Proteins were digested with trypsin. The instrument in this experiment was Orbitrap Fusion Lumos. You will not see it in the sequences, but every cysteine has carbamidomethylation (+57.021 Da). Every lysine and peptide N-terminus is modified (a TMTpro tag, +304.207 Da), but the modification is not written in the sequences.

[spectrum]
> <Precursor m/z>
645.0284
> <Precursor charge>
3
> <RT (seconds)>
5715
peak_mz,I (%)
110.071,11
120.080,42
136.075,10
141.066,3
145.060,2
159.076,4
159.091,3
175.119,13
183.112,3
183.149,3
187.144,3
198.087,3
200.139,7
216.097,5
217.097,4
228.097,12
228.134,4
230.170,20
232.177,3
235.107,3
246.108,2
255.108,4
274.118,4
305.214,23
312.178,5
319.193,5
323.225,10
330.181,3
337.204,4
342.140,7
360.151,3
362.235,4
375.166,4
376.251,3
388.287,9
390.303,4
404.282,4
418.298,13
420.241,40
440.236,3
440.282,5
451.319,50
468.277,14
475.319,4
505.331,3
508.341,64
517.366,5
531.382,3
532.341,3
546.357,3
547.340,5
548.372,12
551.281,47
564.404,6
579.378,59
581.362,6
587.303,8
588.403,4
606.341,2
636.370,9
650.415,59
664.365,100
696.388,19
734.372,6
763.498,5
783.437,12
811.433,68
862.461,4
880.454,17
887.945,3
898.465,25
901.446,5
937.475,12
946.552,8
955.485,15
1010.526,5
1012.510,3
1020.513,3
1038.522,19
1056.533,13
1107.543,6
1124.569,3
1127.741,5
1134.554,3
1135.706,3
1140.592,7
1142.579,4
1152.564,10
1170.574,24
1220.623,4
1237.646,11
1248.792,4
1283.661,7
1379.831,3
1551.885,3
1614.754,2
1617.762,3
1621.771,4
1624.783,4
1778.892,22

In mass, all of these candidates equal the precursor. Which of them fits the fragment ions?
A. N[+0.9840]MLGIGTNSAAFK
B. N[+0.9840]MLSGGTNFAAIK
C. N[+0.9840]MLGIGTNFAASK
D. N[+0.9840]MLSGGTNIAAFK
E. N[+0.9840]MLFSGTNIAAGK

Answer E: N[+0.9840]MLFSGTNIAAGK. Matched ions (b and y): 4 for A, 5 for B, 4 for C, 4 for D and 14 for E.

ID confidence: 99%
Ion assignments: 664.37 is b3; 811.43 is b4; 508.34 is y2; 579.38 is y3; 650.42 is y4; 451.32 is y1; 551.28 is b2; 120.08 is immonium F; 420.24 is b1; 898.47 is b5; 1170.57 is b8; 305.21 is tag ion; 1038.52 is b7-H2O; 880.45 is b5-H2O; 955.49 is b6; 1056.53 is b7; 783.44 is a4; 228.10 is int(SGT-H2O); 937.48 is b6-H2O; 1152.56 is b8-H2O; 636.37 is a3; 1283.66 is b9; 200.14 is int(NI-CO); 763.50 is y5; 216.10 is int(TN); 228.13 is int(NI); 159.08 is int(GT); 1142.58 is a8; 217.10 is int(FS-H2O); 141.07 is int(GT-H2O); 235.11 is int(FS); 360.15 is int(SGTN); 198.09 is int(TN-H2O); 145.06 is int(SG); 246.11 is int(SGT)